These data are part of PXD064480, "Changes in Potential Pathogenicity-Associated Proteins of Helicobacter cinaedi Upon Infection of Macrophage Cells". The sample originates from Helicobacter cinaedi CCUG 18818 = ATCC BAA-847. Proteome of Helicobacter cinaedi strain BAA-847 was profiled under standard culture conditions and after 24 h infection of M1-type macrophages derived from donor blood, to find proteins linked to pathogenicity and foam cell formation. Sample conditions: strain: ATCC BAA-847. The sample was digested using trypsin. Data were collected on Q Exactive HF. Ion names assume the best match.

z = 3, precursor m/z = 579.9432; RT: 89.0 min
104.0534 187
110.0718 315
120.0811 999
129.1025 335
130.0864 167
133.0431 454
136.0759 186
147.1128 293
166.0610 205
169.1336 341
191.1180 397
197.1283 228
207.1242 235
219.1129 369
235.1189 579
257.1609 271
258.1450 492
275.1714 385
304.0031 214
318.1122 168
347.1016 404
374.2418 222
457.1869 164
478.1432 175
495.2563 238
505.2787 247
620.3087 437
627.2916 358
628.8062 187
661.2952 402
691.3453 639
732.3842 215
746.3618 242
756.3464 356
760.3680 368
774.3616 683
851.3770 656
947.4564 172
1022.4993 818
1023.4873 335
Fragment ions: 147.1128 is y1 +K; 275.1714 is y2 +Q; 374.2418 is y3 +V; 505.2787 is y4 +M; 620.3087 is y5 +D; 691.3453 is y6 +A; 851.3770 is y7 +C[+57.0215]; 760.3680 is y13^2; 457.1869 is b4; 627.2916 is b6 +LG; 774.3616 is b7 +F; 129.1025 is y1-18; 130.0864 is y1-17; 257.1609 is y2-18; 258.1450 is y2-17; 756.3464 is b7-18; 746.3618 is a7; 318.1122 is int. ADM; 347.1016 is int. C[+57.0215]AD; 478.1432 is int. C[+57.0215]ADM; 104.0534 is immonium M; 110.0718 is immonium H; 120.0811 is immonium F; 133.0431 is immonium C(cam)
Peptide call: MSHTLGFLC[+57.0215]ADMVQK - very high, 99%
Mods: carbamidomethylation on C9
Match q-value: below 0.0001
From protein: Transketolase (tktA, A0AAI8MN88)
Location: 18-32
Order taken from the database: M1-S2, H3-T4, L5-G6